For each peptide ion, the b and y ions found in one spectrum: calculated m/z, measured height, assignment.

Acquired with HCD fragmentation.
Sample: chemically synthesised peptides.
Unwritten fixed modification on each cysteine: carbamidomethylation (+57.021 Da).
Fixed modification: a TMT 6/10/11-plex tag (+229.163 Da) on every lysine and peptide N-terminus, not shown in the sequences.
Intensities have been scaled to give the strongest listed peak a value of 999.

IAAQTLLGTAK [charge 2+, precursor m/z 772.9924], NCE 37
343.254 949 = b1
376.276 609 = y1
414.291 859 = b2
447.313 390 = y2
485.328 639 = b3
548.361 280 = y3
605.382 999 = y4
613.387 619 = b4
714.435 699 = b5
718.466 649 = y5
827.519 559 = b6
831.550 350 = y6
932.598 400 = y7
940.603 380 = b7
997.624 170 = b8
1060.656 200 = y8
1098.672 120 = b9
1131.693 240 = y9
1169.709 50 = b10
1202.731 380 = y10

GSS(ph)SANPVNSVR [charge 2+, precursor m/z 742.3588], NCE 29
175.119 689 = y1
274.187 110 = y2
287.192 190 = b1
361.219 160 = y3
374.224 170 = b2
475.262 210 = y4
541.222 150 = b3
574.331 40 = y5
628.254 40 = b4
671.383 999 = y6
699.291 170 = b5
785.426 270 = y7
813.334 719 = b6
856.464 150 = y8
943.496 739 = y9
1009.455 130 = b8
1123.498 70 = b9
1197.526 40 = y11
1309.599 40 = b11

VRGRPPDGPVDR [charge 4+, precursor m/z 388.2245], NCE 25
175.119 200 = y1
243.174 20 = b2++
243.637 50 = y4++
272.148 20 = y5++
290.146 50 = y2
336.536 999 = b7+++
349.735 10 = b4++
355.544 70 = b8+++
387.895 40 = b9+++
389.214 80 = y3
420.917 40 = b10+++
459.260 320 = b11+++
486.267 50 = y4
504.301 30 = b7++
533.275 20 = y10++
543.289 380 = y5
658.315 10 = y6

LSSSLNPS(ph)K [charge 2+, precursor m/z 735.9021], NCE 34
343.254 549 = b1
376.276 999 = y1
430.286 250 = b2
517.318 220 = b3
543.274 30 = y2
604.350 490 = b4
717.434 480 = b5
831.477 989 = b6

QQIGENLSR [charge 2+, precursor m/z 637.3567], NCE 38
175.119 999 = y1
262.151 120 = y2
358.229 609 = b1
375.235 80 = y3
486.287 509 = b2
489.278 300 = y4
599.371 280 = b3
618.321 20 = y5
656.393 140 = b4
675.342 180 = y6
785.435 220 = b5
788.426 130 = y7
899.478 320 = b6
916.485 160 = y8
1012.562 70 = b7